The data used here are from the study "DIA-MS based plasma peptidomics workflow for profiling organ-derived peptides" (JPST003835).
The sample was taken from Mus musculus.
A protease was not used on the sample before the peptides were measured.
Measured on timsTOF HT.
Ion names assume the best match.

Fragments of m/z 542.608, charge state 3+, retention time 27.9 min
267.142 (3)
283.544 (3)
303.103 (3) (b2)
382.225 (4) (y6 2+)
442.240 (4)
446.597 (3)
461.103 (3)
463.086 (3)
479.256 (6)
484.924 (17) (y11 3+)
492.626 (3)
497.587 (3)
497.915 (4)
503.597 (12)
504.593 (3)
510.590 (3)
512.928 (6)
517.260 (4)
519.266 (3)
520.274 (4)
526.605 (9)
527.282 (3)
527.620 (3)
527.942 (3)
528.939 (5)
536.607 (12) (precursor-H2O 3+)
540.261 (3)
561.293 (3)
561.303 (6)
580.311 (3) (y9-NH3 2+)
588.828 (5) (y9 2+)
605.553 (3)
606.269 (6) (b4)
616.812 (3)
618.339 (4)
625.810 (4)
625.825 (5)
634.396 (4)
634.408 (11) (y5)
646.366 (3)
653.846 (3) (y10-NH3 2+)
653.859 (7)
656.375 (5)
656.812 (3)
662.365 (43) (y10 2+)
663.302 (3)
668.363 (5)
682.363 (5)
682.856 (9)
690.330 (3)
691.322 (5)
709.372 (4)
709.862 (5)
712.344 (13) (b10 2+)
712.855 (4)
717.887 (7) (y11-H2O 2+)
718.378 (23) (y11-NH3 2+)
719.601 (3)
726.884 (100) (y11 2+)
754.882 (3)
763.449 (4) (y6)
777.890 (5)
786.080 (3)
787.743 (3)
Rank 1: [+42.0106]-MEFRQEEFRKLA
Estimated confidence: 0.99
Other candidates: none found
PTMs: acetylation on the N-terminus
Chemical formula: C72H112N20O21S
Backbone bonds with an ion: 7 of 11
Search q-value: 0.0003
Taxon: Mus musculus
Neutral mass: 1624.802 Da
Order taken from the database: Q5-E6, F8-K10, L11-A12